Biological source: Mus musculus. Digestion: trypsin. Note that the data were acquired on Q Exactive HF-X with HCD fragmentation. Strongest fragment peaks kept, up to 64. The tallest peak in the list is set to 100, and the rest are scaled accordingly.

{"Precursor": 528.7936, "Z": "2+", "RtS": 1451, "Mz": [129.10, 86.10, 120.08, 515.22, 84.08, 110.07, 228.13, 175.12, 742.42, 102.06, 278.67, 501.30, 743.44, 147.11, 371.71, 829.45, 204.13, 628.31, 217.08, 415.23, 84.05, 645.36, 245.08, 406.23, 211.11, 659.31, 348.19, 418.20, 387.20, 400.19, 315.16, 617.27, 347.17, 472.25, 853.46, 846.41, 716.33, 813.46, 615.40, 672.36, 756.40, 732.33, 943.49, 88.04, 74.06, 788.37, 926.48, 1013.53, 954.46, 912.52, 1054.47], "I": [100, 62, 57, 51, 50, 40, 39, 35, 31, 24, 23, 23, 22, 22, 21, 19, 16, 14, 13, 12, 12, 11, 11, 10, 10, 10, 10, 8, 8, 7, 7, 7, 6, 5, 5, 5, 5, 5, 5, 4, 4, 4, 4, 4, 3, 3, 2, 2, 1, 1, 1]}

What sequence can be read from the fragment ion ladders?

The precursor's neutral mass is 1055.573 Da, given m/z 528.7936 and charge 2+.

In the y series, reading runs from the C-terminus and begins at water plus a proton (19.018):
y1 147.11: +128.09 = K
y2 204.13: +57.02 = G
y? 645.36: +441.23 = an open gap
y? 742.42: +97.06 = P
y? 829.45: +87.03 = S
y? 943.49: +114.04 = N
Last y -> MH+ (whole peptide): 113.09 = L/I

b series, N-terminal end first, starting from the mass of a proton (1.007):
b2 228.13: +227.12 = a gap that fits A + R, or L/I + N, or Q + V (order open)
b3 315.16: +87.03 = S
b? 853.46: +538.30 = an open gap
Gap from the last b ion to MH+ - H2O: 185.11 = a gap that fits G + K (order open)

Sequence with mass gaps: LNSP<441.23>GK. L stands for leucine or isoleucine, which have the same mass.

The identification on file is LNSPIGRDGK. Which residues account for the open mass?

- IGRD: calculated 441.234, observed 441.23
Peptide mass: 1055.572 Da (calculated).

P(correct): 0.99
Identified fragments:
| m/z | ion |
|---|---|
| 84.08 | K-NH3 immonium |
| 86.10 | L/I immonium |
| 88.04 | D immonium |
| 129.10 | y1-H2O |
| 147.11 | y1 |
| 204.13 | y2 |
| 211.11 | b2-NH3 |
| 228.13 | b2 |
| 315.16 | b3 |
| 371.71 | y7++ |
| 406.23 | y8-H2O++ |
| 415.23 | y8++ |
| 472.25 | y9++ |
| 645.36 | y6 |
| 742.42 | y7 |
| 829.45 | y8 |
| 853.46 | b8 |
| 926.48 | y9-NH3 |
| 943.49 | y9 |
Probably mixed in: RQDDIKDESSEFSSHSNK (4+), giving y3 348.19, b3 400.19, b4 515.22, b5 628.31, y6 659.31, b6 756.40